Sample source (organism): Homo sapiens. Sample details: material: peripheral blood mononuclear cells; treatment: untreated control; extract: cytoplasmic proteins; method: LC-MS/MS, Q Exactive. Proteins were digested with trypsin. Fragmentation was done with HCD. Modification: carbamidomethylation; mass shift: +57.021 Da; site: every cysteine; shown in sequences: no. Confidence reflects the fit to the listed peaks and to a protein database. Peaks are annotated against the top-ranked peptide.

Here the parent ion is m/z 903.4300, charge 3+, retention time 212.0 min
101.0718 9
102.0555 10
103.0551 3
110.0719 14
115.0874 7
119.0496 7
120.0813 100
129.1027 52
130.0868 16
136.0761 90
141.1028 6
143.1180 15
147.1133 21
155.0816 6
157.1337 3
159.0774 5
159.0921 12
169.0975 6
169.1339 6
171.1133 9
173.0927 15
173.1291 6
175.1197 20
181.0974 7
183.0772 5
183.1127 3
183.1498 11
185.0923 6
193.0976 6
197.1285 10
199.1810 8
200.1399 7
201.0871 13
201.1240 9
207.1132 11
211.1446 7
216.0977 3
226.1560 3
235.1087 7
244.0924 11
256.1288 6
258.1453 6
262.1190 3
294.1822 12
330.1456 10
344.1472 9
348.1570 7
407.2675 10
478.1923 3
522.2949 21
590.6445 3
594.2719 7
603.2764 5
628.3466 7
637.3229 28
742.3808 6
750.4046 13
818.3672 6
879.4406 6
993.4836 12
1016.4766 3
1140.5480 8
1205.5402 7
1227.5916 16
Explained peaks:
147.1133: y1 +K
294.1822: y2 +F
407.2675: y3 +L
522.2949: y4 +D
637.3229: y5 +N(+0.98)
750.4046: y6 +L
879.4406: y7 +E
993.4836: y8 +N
1140.5480: y9 +F
1227.5916: y10 +S
201.0871: b2 +EA
348.1570: b3 +F
1205.5402: b12
603.2764: b12^2+
129.1027: y1-H2O
130.0868: y1-NH3
183.0772: b2-H2O
330.1456: b3-H2O
628.3466: b6-H2O
1016.4766: b10-H2O
594.2719: b12-H2O^2+
102.0555: a1
173.0927: a2
173.1291: internal IS-CO
183.1127: internal IS-H2O
200.1399: internal AK
201.1240: internal IS
207.1132: internal SF-CO
216.0977: internal NE-CO
235.1087: internal SF
244.0924: internal NE
262.1190: internal FN
344.1472: internal LN(+0.98)D
478.1923: internal SFNE
120.0813: imm. F
136.0761: imm. Y
Sequences that fit:
  EAFAKVDTDGNGYISFNELN(+0.98)DLFK (prob. 99%)
Modified residues: deamidation on N20 | Chemical formula: C122H178N28O42 | Error: +1.0 ppm | Protein match: Plastin-2 (LCP1, P13796) | Organism: Homo sapiens | Precursor neutral mass: 2707.268 Da